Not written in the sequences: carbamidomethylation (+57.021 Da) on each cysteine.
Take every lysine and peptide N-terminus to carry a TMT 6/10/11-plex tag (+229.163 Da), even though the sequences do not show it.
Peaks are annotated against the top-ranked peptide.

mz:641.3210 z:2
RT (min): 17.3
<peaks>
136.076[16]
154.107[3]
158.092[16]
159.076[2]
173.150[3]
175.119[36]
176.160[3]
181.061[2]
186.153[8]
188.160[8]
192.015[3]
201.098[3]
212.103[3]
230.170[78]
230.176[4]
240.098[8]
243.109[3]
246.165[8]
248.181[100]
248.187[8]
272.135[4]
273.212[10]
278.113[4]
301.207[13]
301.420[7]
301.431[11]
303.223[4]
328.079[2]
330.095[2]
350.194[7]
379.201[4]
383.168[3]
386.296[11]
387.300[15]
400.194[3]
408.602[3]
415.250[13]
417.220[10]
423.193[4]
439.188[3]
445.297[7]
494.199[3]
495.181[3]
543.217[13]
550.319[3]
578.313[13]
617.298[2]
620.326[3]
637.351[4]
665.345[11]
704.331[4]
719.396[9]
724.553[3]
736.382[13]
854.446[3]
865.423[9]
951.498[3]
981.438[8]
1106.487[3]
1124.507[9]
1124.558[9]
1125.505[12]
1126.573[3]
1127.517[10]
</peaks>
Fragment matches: 175.119 (y1 +R), 417.220 (y3 +QN), 617.298 (y5 +AE), 704.331 (y6 +S), 981.438 (y8 +NY), 301.207 (b1 +A), 415.250 (b2 +N), 578.313 (b3 +Y), 665.345 (b4 +S), 736.382 (b5 +A), 865.423 (b6 +E), 158.092 (y1-NH3), 272.135 (y2-NH3), 400.194 (y3-NH3), 273.212 (a1), 550.319 (a3), 637.351 (a4), 136.076 (imm. Y), 230.170 (intact tag)
Possible sequences:
- ANYSAEQNR (very high, 99%)
Formula: C50[13C]4H85N16[15N]O19
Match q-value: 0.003
Protein match: Gap junction alpha-1 protein (Gja1, P23242)
Position in protein: 311-319
Observed mass: 1280.627 Da
Cleavage: one end was not made by the enzyme
Residues whose order the peaks leave open: Q7-N8

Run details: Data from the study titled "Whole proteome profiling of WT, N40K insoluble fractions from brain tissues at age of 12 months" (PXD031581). Species sampled: Mus musculus. Sample conditions: run type: fraction series; material: hippocampus; time: 12 months of age; extract: RIPA-insoluble fraction (8 M urea, 2% SDS); tmt mix: wild type and N40K transgenic; fraction: 29. Cleaved with trypsin. The instrument in this experiment was Q Exactive HF; ions were fragmented by HCD.